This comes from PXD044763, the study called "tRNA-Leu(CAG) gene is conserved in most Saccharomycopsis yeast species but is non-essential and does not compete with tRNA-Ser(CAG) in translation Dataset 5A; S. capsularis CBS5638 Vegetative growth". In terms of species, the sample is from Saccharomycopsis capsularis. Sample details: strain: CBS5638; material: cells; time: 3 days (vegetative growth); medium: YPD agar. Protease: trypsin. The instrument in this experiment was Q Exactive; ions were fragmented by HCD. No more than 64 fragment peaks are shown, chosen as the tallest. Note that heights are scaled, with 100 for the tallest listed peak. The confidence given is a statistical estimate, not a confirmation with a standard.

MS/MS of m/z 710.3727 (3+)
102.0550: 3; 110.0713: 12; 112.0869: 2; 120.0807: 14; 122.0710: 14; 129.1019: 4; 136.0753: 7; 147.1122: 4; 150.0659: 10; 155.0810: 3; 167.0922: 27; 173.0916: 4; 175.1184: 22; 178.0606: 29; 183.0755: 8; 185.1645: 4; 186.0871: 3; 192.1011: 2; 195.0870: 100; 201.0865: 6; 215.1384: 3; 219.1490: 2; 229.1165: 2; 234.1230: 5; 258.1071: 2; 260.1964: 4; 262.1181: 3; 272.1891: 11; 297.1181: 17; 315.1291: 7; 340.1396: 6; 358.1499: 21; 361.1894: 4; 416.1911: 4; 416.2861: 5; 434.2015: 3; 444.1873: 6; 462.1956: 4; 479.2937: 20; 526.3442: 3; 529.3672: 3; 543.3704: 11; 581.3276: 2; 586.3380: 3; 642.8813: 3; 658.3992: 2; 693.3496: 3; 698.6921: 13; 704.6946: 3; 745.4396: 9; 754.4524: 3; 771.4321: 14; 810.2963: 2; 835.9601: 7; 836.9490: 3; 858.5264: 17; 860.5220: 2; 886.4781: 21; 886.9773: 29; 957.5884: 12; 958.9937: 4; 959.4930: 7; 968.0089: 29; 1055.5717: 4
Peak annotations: b2 = 195.09, y17++ = 968.01, y16++ iso1 = 886.98, a2 = 167.09, y1 = 175.12, y16++ = 886.48, b3 = 358.15, y8++ = 479.29, y14++ = 771.43, H immonium = 110.07, y8 = 957.59, y4 = 543.37, y4++ = 272.19, int AE-H2O = 183.08, y17-NH3++ = 959.49, Y immonium = 136.08, y15++ = 835.96, b3-H2O = 340.14, int AE = 201.09, y9-NH3 = 1055.57, int AE-CO = 173.09, E immonium = 102.06, y6-NH3 = 754.45, y11++ = 642.88, prec-NH3+++ = 704.69, y4-NH3 = 526.34, y10++ = 586.34, int EGA = 258.11, R-NH3 immonium = 112.09, y5 = 658.40, int LD = 229.12
Best match: GHYTEGAELVDSVLDVIRR
Match confidence: 0.55
Could also be: GHYTEGAELVDSVLDVLRR, probability 0.40
I/L variants: identical fragment masses.